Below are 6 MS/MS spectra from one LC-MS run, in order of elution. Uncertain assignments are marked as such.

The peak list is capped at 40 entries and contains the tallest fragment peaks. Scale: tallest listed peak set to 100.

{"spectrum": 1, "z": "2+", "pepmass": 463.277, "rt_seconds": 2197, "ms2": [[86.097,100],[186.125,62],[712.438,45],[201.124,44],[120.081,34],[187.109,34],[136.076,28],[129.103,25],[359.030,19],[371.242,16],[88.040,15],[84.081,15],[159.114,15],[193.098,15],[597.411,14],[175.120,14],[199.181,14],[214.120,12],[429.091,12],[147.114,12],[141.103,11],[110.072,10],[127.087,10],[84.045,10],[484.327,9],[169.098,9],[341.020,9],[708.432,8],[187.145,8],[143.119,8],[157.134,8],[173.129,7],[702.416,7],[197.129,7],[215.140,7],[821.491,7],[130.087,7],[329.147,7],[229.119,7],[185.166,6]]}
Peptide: NVDLLPVR - fairly high
PTMs: none
Formula: C41H72N12O12
Calculated monoisotopic mass: 924.5393 Da
Share of listed intensity explained: 42%
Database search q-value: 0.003
Peaks accounted for: imm L/I (86.10); a2 (186.13); y6 (712.44); y3 (371.24); imm D (88.04); y5 (597.41); y1 (175.12); b2 (214.12); y4 (484.33); b3 (329.15)

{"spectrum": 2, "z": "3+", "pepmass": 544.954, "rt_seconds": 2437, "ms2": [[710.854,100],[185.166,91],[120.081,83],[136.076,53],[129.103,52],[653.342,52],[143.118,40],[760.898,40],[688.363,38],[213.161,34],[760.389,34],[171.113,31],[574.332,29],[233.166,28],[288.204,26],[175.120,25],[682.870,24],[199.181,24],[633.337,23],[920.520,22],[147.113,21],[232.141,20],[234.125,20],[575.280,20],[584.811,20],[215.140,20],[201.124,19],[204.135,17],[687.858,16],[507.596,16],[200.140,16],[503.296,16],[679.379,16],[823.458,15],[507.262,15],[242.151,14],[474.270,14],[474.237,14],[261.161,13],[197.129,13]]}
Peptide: LVDHFRDYLIEGR - high
PTMs: none
Formula: C74H113N21O21
Calculated monoisotopic mass: 1631.8420 Da
Share of listed intensity explained: 48%
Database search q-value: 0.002
Peaks accounted for: y11 2+ (710.85); a2 (185.17); imm F (120.08); imm Y (136.08); y10 2+ (653.34); b2 (213.16); y12 2+ (760.39); y1 (175.12); y2 (232.14); y9 2+ (584.81); y12 3+ 13C (507.60); y12 3+ (507.26); y4 (474.27); y11 3+ (474.24)

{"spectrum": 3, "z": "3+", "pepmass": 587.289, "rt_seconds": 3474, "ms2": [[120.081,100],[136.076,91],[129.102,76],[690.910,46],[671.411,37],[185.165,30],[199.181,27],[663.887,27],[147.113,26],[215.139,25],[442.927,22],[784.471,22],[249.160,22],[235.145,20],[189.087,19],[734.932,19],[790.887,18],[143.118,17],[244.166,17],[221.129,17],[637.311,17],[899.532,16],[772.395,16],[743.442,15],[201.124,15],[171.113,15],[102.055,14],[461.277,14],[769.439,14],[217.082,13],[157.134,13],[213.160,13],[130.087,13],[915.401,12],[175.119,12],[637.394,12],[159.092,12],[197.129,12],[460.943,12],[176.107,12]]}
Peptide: SEDYSKWYNELVVK - low
Peaks accounted for: imm Y (136.08); y1-H2O (129.10); y1 (147.11); a2 (189.09); y12 2+ (772.40); imm E (102.06); b2 (217.08); y1-NH3 (130.09); imm W (159.09)

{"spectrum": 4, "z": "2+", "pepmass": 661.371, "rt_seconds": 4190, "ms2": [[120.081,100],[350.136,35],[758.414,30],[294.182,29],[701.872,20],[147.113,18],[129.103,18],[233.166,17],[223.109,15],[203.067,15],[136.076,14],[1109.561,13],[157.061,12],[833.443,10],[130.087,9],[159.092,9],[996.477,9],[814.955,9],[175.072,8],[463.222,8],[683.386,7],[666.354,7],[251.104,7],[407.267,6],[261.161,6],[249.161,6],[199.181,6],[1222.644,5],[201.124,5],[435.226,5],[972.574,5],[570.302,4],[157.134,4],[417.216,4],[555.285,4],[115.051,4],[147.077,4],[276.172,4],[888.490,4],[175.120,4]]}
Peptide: SYVSDIILNGIK - medium or TSLQILGSDLFK - very low
Another sequence also explains some of the peaks.
Peaks accounted for (top candidate): y1 (147.11); y1-H2O (129.10); a2 (223.11); imm Y (136.08); y1-NH3 (130.09); b2 (251.10); y9 (972.57)
Probably co-isolated: SDFIIAINRDPEAEIFK/3 at m/z 660.01, with b2 (203.07); y2 (294.18); b3 (350.14); y3 (407.27); b4 (463.22); y7 (833.44)

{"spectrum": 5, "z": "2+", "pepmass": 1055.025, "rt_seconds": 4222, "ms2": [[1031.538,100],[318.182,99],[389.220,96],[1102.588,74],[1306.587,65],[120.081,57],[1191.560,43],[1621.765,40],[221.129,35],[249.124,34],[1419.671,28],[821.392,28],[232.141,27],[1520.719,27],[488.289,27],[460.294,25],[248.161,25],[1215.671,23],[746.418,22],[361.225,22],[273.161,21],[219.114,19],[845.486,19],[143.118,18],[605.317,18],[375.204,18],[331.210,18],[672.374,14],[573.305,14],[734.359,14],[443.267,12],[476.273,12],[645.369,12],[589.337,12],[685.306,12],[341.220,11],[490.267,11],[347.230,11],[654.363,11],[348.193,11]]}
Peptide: GIFAVTTLDC[+57.0215]PLSEEEVTK - high
PTMs: carbamidomethylation on C10
Formula: C92H149N21O33S
Calculated monoisotopic mass: 2108.0347 Da
Share of listed intensity explained: 69%
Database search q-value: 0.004
Peaks accounted for: y9 (1031.54); b3 (318.18); b4 (389.22); y11 (1306.59); imm F (120.08); y10 (1191.56); y14 (1621.77); y12 (1419.67); y7 (821.39); y13 (1520.72); b5 (488.29); a5 (460.29); y2 (248.16); a4 (361.23); FA internal (219.11); a2 (143.12); y5 (605.32); b7-H2O (672.37); y6 (734.36); y4 (476.27); b6 (589.34); PLSEEE internal (685.31); y3 (347.23)

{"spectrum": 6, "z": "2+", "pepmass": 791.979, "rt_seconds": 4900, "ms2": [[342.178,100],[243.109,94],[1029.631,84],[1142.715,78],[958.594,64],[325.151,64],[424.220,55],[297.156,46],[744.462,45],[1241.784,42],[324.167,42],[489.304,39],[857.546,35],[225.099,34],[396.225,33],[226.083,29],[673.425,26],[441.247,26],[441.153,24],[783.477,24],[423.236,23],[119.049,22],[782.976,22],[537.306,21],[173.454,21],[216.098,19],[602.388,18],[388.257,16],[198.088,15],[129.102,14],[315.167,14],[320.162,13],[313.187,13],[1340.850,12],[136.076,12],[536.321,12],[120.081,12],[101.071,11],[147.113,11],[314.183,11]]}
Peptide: TNVVLAVINGLTQLK - fairly high
PTMs: none
Formula: C71H127N19O21
Calculated monoisotopic mass: 1581.9454 Da
Share of listed intensity explained: 22%
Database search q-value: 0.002
Peaks accounted for: b3-H2O (297.16); y4 (489.30); b4-H2O (396.23); p-H2O 2+ 13C (783.48); p-H2O 2+ (782.98); b2 (216.10); y5 (602.39); y3 (388.26); b2-H2O (198.09); y1-H2O (129.10); b3 (315.17); imm Q (101.07); y1 (147.11)

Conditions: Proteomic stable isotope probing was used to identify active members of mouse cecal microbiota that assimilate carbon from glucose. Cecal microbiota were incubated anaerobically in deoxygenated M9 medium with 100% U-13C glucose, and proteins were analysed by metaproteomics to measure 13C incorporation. Proteins extracted from anaerobic cultures, FASP trypsin digestion (30 kDa filters), desalted; 1 µg peptides on XSelect CSH C18 nanoLC, 90 min gradient, Orbitrap Fusion DDA, HCD MS2 at 30,000 resolution, 5 m/z isolation window. Experimental condition: organism: mouse cecal microbiota; treatment: 100% U-13C glucose labelling; medium: deoxygenated M9 medium with 0.3 g/L sodium thioglycolate; setting: anaerobic incubation. enzyme=trypsin. Fragment spectra were generated by HCD and measured on Orbitrap Fusion Lumos.